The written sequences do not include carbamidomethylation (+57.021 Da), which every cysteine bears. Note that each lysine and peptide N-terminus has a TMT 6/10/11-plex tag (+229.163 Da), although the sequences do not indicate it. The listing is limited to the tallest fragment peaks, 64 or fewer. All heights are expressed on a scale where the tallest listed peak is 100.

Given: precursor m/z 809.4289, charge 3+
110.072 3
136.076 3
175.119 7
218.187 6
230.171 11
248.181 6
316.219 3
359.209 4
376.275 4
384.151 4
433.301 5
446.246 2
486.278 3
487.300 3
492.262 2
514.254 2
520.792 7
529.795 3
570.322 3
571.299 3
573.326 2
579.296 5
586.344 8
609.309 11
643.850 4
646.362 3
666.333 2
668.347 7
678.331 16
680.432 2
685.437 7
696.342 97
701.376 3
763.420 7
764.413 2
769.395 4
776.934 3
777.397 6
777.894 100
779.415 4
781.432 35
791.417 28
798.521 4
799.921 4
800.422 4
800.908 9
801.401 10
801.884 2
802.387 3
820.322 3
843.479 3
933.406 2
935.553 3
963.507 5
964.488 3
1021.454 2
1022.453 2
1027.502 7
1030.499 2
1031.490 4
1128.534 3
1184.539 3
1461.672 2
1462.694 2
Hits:
1. LHTVYQSVELPETHQM[+15.9949]LR, 0.90
Chemical formula: C104[13C]4H173N28[15N]O32S; Error: +0.9 ppm; Protein's organism: Rattus norvegicus; Stretches of unproven order: L1-V4, Y5-Q6, V8-E9, P11-E12, T13-L17
Assigned peaks:
110.072 3 [immonium H]
136.076 3 [immonium Y]
175.119 7 [y1]
218.187 6 [none]
230.171 11 [intact tag]
248.181 6 [none]
316.219 3 [none]
359.209 4 [none]
376.275 4 [none]
384.151 4 [none]
433.301 5 [none]
446.246 2 [none]
486.278 3 [b6^2+]
487.300 3 [none]
492.262 2 [none]
514.254 2 [y8^2+]
520.792 7 [b7-18^2+]
529.795 3 [b7^2+]
570.322 3 [b8-18^2+]
571.299 3 [none]
573.326 2 [none]
579.296 5 [none]
586.344 8 [none]
609.309 11 [none]
643.850 4 [b9^2+]
646.362 3 [none]
666.333 2 [none]
668.347 7 [none]
678.331 16 [none]
680.432 2 [b4]
685.437 7 [none]
696.342 97 [none]
701.376 3 [none]
763.420 7 [none]
764.413 2 [none]
769.395 4 [none]
776.934 3 [none]
777.397 6 [none]
777.894 100 [none]
779.415 4 [none]
781.432 35 [none]
791.417 28 [none]
798.521 4 [none]
799.921 4 [none]
800.422 4 [none]
800.908 9 [none]
801.401 10 [y6]
801.884 2 [none]
802.387 3 [none]
820.322 3 [none]
843.479 3 [none]
933.406 2 [none]
935.553 3 [none]
963.507 5 [y8-64]
964.488 3 [none]
1021.454 2 [none]
1022.453 2 [none]
1027.502 7 [y8]
1030.499 2 [none]
1031.490 4 [none]
1128.534 3 [none]
1184.539 3 [none]
1461.672 2 [none]
1462.694 2 [none]

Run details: organism=Rattus norvegicus. Conditions of this sample: material: adenohypophysis; multiplexed conditions: negative control and GnRH (gonadorelin) treated. Proteolysis was carried out with trypsin. Instrument used: Q Exactive HF. Fragmentation used: HCD.